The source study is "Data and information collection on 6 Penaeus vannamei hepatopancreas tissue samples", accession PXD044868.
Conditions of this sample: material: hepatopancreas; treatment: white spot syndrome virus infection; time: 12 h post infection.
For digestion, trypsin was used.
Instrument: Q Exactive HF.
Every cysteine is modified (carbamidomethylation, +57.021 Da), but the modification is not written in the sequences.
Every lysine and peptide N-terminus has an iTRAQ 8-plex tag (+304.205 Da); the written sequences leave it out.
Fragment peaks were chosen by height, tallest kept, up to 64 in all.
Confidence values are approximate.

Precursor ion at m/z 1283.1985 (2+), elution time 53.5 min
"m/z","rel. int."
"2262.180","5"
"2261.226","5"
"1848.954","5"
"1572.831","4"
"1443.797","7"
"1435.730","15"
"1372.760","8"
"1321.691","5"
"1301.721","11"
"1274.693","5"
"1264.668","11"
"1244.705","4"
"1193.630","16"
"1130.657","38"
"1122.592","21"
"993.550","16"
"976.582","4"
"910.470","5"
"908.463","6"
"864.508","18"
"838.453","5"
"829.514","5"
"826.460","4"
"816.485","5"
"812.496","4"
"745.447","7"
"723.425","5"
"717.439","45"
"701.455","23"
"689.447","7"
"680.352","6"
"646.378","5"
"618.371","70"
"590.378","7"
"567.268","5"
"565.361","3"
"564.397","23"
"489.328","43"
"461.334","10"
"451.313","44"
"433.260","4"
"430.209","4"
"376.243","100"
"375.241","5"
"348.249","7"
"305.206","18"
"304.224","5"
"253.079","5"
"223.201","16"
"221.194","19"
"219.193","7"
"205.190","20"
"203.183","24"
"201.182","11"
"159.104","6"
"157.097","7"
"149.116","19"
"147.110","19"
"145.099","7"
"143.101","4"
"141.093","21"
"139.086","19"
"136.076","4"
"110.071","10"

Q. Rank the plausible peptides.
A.
  AIEVFEEAAGNPGFQHLK (99%)

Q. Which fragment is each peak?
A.
m/z 451.313: y_1
m/z 564.397: y_2
m/z 701.455: y_3
m/z 829.514: y_4
m/z 976.582: y_5
m/z 1130.657: y_7
m/z 1244.705: y_8
m/z 1301.721: y_9
m/z 1372.760: y_10
m/z 1443.797: y_11
m/z 1572.831: y_12
m/z 1848.954: y_14
m/z 376.243: b_1
m/z 489.328: b_2
m/z 618.371: b_3
m/z 717.439: b_4
m/z 864.508: b_5
m/z 993.550: b_6
m/z 1122.592: b_7
m/z 1193.630: b_8
m/z 1264.668: b_9
m/z 1321.691: b_10
m/z 1435.730: b_11
m/z 812.496: y_4-NH3
m/z 348.249: a_1
m/z 461.334: a_2
m/z 590.378: a_3
m/z 689.447: a_4
m/z 1274.693: p-NH3^2
m/z 430.209: int PGFQ
m/z 567.268: int PGFQH
m/z 680.352: int PGFQHL
m/z 110.071: Imm-H

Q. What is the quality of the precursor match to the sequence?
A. Calculated m/z: 1283.1997; error: -0.9 ppm.